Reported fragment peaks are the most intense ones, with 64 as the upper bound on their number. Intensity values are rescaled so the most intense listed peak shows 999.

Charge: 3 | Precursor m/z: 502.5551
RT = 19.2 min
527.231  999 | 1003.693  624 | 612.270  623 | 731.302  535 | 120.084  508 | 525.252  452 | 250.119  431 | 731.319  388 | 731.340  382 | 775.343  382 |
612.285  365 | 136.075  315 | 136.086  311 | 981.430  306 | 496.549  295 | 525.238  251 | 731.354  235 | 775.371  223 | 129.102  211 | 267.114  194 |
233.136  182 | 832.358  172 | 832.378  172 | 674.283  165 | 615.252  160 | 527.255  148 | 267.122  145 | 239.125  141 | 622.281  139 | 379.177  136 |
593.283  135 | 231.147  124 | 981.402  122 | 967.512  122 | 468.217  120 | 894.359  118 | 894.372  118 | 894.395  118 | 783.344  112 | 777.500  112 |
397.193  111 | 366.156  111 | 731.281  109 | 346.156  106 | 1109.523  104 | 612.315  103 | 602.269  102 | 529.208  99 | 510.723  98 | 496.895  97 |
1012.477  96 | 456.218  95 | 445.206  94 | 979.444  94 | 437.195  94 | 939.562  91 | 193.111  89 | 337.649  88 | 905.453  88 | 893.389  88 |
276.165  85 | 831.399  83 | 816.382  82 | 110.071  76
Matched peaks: 110.07 -> Imm-H, 136.08 -> Imm-Y, 250.12 -> y2, 267.11 -> b2, 276.17 -> int. FK, 337.65 -> b5++, 346.16 -> b3-H2O, 366.16 -> b6++, 379.18 -> y7-H2O++, 397.19 -> y3, 468.22 -> y4, 496.55 -> precursor-H2O+++, 496.90 -> precursor-NH3+++, 510.72 -> b9-H2O++, 525.25 -> y5, 527.23 -> b4, 612.29 -> y6, 674.28 -> b5, 731.32 -> b6, 775.34 -> y7, 832.36 -> y8, 894.37 -> b7, 979.44 -> y9, 981.40 -> b8
Proposed sequence: HEPYFGYSGAFKC (firm, 99%)
Chemical formula: C71H92N16O19S; Calculated monoisotopic mass: 1504.6445 Da; Intensity explained: 42%; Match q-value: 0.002; Protein: Serotransferrin (TF, Q29443); Observed mass: 1504.643 Da; Order not shown by the fragments: H1-E2, P3-Y4, K12-C13

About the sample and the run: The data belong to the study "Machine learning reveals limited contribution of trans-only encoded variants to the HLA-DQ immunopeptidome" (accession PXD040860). Organism: Homo sapiens. Experimental condition: run type: fraction series; strain: IHW09093; material: HLA-homozygous B lymphoblastoid cells; medium: RPMI with 15% fetal bovine serum and sodium pyruvate; extract: HLA-DQ-bound peptides (SPVL3 antibody affinity eluate); fraction: RP-HPLC fraction 22. No protease step here; the peptides were measured undigested. Instrument | TripleTOF 5600.